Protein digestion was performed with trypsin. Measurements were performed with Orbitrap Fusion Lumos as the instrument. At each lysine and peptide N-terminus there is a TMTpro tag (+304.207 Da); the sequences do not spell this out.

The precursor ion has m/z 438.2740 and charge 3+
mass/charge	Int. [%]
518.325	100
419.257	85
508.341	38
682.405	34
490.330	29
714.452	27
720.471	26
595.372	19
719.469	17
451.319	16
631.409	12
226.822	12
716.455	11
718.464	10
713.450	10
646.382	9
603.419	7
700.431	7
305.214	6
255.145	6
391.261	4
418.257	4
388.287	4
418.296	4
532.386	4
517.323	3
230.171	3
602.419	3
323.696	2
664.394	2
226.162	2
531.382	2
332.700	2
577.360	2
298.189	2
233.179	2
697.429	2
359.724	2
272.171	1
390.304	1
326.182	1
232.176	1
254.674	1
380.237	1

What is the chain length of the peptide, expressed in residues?
The peptide is 7 residues long.

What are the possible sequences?
NVLSSGK
Posterior probability: 99%

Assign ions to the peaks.
518.33,b2
419.26,b1
508.34,y2
682.41,y4
490.33,a2
595.37,y3
451.32,y1
631.41,b3
603.42,a3
700.43,b4-H2O
305.21,intact tag
391.26,a1
664.39,y4-H2O
226.16,y1²⁺
332.70,y4-H2O²⁺
577.36,y3-H2O
298.19,y3²⁺
254.67,y2²⁺